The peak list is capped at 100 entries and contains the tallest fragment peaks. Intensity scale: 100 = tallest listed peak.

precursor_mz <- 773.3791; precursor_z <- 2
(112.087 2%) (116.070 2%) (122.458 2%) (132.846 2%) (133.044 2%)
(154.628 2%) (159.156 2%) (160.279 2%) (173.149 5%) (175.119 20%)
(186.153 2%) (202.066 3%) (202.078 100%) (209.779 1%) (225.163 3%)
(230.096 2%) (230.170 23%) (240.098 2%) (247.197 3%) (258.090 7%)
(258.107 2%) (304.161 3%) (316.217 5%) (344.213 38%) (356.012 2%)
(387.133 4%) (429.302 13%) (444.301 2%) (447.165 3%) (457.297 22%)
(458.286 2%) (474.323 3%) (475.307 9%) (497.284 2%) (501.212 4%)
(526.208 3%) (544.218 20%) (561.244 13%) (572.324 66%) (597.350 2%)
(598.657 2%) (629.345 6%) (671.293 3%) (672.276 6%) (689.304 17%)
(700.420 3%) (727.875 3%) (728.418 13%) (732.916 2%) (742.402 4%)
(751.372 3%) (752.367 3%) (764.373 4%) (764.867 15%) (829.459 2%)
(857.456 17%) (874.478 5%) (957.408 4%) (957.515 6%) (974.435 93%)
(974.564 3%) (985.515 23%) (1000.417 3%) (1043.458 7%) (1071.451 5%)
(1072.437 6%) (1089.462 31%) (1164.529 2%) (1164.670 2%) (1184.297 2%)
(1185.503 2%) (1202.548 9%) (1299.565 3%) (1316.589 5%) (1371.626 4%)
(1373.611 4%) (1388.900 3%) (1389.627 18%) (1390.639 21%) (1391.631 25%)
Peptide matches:
1) [TMT6plex]-NIDGVEQPC[Carbamidomethyl]ER 0.99
Modifications: a TMT 6/10/11-plex tag on the N-terminus and carbamidomethylation on C9
Theoretical neutral mass: 1544.7456 Da
Precursor mass error: -1.3 ppm
Backbone bonds with an ion: 9 of 10
Precursor neutral mass: 1544.744 Da
Order not shown by the fragments: P8-C9
Interpreted peaks: y8 (974.435), b3 (572.324), b1 (344.213), y9 (1089.462), tag ion (230.170), b7 (985.515), b2 (457.297), y4-NH3 (544.218), y1 (175.119), b6 (857.456), y5 (689.304), precursor-NH3^2+ (764.867), a2 (429.302), y4 (561.244), b5 (728.418), y10 (1202.548), int. PC[Carbamidomethyl] (258.090), a7 (957.515), y5-NH3 (672.276), y9-NH3 (1072.437), b4 (629.345), a1 (316.217), y9-H2O (1071.451), int. PC[Carbamidomethyl]E (387.133), precursor-H2O^2+ (764.373), y8-NH3 (957.408), y3-NH3 (447.165), y2 (304.161), a5 (700.420), y5-H2O (671.293), a6 (829.459), int. PC[Carbamidomethyl]-CO (230.096), Imm-R-NH3 (112.087), int. EQ (258.107), int. EQ-H2O (240.098), Imm-C(cam) (133.044)

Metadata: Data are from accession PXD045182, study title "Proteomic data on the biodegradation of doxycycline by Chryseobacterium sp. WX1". The sample was taken from Chryseobacterium sp. P567. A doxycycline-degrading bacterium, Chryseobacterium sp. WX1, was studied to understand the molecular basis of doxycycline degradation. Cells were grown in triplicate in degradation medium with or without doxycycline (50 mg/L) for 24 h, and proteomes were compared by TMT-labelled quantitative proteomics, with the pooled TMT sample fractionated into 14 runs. Conditions of this sample: strain: WX1; material: cells; time: 24 h; medium: doxycycline degradation medium. Digestion protease: trypsin. Acquisition details: instrument Orbitrap Exploris 480, fragmentation HCD.